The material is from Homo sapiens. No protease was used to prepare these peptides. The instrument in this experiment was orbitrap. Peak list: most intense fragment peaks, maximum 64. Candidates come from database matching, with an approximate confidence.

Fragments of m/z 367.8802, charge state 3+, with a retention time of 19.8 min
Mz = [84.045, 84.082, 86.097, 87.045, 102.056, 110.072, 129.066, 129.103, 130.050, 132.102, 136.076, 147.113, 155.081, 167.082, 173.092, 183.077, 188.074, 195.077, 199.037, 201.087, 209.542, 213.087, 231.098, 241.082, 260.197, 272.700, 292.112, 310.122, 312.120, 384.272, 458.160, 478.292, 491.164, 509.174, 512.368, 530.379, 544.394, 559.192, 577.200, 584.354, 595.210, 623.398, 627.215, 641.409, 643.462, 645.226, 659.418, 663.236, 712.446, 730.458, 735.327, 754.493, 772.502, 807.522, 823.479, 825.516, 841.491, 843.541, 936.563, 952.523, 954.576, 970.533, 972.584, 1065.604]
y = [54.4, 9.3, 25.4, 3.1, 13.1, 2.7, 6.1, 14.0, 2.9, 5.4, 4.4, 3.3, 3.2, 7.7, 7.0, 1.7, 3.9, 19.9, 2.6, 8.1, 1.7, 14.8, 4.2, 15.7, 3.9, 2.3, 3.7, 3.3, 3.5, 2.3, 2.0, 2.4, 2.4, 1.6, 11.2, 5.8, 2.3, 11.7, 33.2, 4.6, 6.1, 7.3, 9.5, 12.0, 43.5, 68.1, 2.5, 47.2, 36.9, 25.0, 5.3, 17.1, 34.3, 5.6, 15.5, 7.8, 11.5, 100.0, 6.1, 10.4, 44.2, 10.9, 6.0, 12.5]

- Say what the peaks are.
  132.102 y1 +L | 260.197 y2 +K | 544.394 y4 +RK | 272.700 y4++ | 643.462 y5 +V | 772.502 y6 +E | 843.541 y7 +A | 972.584 y8 +E | 970.533 b8 | 754.493 y6-H2O | 954.576 y8-H2O | 241.082 b2-H2O | 312.120 b3-H2O | 952.523 b8-H2O | 102.056 a1 | 231.098 a2 | 384.272 VRK internal | 512.368 VRKK internal | 84.045 imm. E-H2O | 84.082 imm. K-NH3 | 86.097 imm. L/I

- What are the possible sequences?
  EEAEVRKKL (prob. 99%)

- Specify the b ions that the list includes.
  b8.

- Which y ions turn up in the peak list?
  y1, y2, y4, y5, y6, y7 and y8.